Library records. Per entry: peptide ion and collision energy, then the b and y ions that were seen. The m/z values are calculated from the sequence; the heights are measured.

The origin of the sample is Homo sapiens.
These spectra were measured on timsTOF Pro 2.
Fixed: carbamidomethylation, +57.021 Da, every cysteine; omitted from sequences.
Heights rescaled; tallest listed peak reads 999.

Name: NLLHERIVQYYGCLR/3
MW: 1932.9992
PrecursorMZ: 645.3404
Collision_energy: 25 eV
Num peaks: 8
228.134 423 b2
288.203 278 y2
341.218 148 b3
607.320 182 b5
797.401 604 y12^2+
823.909 142 b13^2+
853.943 999 y13^2+
910.485 184 y14^2+

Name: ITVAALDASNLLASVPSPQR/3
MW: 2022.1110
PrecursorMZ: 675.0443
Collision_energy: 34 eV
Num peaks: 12
292.661 625 y5^2+
456.282 345 b5
569.366 252 b6
584.315 999 y5
683.383 767 y6
684.393 398 b7
770.416 467 y7
841.453 223 y8
842.462 227 b9
954.537 309 y9
956.505 158 b10
1069.589 386 b11

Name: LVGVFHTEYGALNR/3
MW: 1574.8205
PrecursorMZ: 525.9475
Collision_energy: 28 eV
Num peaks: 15
402.246 296 y3
473.283 186 y4
530.305 267 y5
530.762 999 y9^2+
604.296 298 y10^2+
653.377 132 b6
653.831 116 y11^2+
682.341 980 y12^2+
693.368 364 y6
731.875 296 y13^2+
754.425 201 b7
822.410 494 y7
923.458 732 y8
1060.517 511 y9
1207.585 172 y10

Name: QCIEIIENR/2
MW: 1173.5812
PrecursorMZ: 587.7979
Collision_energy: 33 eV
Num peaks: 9
289.096 483 b2
289.162 395 y2
402.181 525 b3
418.204 516 y3
531.223 571 b4
531.289 999 y4
644.373 512 y5
773.415 890 y6
886.499 777 y7

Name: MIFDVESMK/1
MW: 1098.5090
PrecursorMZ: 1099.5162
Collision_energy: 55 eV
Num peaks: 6
278.153 880 y2
507.227 594 b4
606.296 490 b5
708.323 420 y6
735.338 361 b6
822.370 999 b7

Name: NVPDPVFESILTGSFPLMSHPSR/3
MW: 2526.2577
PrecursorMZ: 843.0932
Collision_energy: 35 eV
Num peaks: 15
359.204 420 y3
462.740 627 y8^2+
496.263 606 y4
583.295 425 y5
715.366 999 y13^2+
815.424 500 y15^2+
827.419 377 y7
879.946 462 y16^2+
924.472 313 y8
953.480 489 y17^2+
1051.541 516 y19^2+
1071.540 430 y9
1157.580 569 y21^2+
1158.572 824 y10
1316.642 606 y12

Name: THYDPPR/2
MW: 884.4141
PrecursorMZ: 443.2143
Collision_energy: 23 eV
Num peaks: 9
239.114 457 b2
272.172 290 y2
369.224 999 y3
402.177 179 b3
484.251 174 y4
517.204 222 b4
614.257 231 b5
647.315 529 y5
784.374 122 y6

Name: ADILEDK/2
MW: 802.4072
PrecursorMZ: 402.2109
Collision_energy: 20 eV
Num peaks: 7
262.140 673 y2
300.155 999 b3
391.182 560 y3
504.266 448 y4
617.350 521 y5
657.309 507 b6
732.377 570 y6

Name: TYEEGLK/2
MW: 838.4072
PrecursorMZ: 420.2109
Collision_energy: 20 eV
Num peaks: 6
265.118 470 b2
317.218 516 y3
446.261 265 y4
523.203 322 b4
575.304 999 y5
738.367 906 y6

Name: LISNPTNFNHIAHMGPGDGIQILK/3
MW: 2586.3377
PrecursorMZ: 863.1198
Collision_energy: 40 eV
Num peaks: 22
428.250 371 b4
501.340 711 y4
614.424 398 y5
626.328 811 b11^2+
633.337 759 y12^2+
661.846 471 b12^2+
740.394 601 b7
793.927 696 y15^2+
795.896 669 b14^2+
824.407 555 b15^2+
850.949 701 y16^2+
924.483 471 y17^2+
981.504 476 y18^2+
987.468 356 b19^2+
997.568 225 y10
1080.555 999 y20^2+
1108.039 439 b21^2+
1137.576 580 y21^2+
1164.581 513 b22^2+
1181.092 895 y22^2+
1251.648 330 b11
1265.667 790 y12